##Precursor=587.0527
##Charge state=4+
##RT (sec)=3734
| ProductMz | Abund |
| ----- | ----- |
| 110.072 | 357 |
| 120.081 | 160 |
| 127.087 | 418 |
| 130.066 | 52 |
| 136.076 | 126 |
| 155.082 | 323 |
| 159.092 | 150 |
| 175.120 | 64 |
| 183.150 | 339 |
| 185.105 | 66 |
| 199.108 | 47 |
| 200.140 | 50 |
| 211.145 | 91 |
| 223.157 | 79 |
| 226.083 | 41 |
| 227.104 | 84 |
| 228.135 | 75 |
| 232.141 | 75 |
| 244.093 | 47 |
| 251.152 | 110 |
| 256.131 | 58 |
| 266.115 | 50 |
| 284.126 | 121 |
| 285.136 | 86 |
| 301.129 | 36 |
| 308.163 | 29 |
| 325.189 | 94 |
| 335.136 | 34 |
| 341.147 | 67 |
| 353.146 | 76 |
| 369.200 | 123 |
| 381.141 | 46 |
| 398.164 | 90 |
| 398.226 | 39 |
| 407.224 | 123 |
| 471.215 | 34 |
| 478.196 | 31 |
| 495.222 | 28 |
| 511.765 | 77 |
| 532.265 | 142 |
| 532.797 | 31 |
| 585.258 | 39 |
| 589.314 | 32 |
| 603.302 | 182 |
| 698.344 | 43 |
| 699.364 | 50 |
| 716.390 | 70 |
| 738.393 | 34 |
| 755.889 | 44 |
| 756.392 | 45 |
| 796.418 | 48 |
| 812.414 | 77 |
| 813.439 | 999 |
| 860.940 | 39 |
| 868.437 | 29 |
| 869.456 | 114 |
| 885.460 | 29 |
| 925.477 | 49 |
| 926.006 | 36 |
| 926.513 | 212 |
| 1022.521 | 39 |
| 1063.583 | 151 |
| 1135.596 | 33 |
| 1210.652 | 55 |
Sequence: GPENPINLNWFHLPIAYHGR
Estimated confidence: high
Alternative assignments: none
Modified residues: none | Precursor error: -2.1 ppm | Matched intensity: 90% | Bonds covered: 16 of 19 | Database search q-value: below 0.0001 | Observed mass: 2344.182 Da | Order taken from the database: G1-P2, N7-L8, N9-W10
Explained peaks: 110.072: Imm-H | 120.081: Imm-F | 127.087: a2 | 136.076: Imm-Y | 155.082: b2 | 159.092: Imm-W | 175.120: y1 | 183.150: int. PI-CO | 185.105: y3²⁺ | 199.108: int. PE-CO | 200.140: int. IN-CO | 211.145: int. PI | 223.157: int. HL-CO | 226.083: int. EN-H2O | 227.104: int. PE | 228.135: int. IN | 232.141: y2 | 244.093: int. EN | 251.152: int. HL | 256.131: a3 | 266.115: b3-H2O | 284.126: b3 | 285.136: int. FH | 301.129: int. NW | 325.189: int. NPI | 341.147: int. PEN | 369.200: y3 | 381.141: b4-NH3 | 398.164: b4 | 407.224: y7²⁺ | 471.215: int. WFH | 478.196: b5-NH3 | 495.222: b5 | 532.265: y4 | 585.258: int. NWFH | 603.302: y5 | 699.364: y6-NH3 | 716.390: y6 | 738.393: int. PINLNW | 755.889: y12²⁺ | 756.392: y12²⁺+i | 796.418: y7-NH3 | 813.439: y7 | 860.940: y14-NH3²⁺ | 869.456: y14²⁺ | 926.006: y15²⁺ | 926.513: y8 | 1063.583: y9 | 1135.596: y19-H2O²⁺ | 1210.652: y10

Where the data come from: Digestion of the proteins employed trypsin. Tandem mass spectra were obtained by HCD.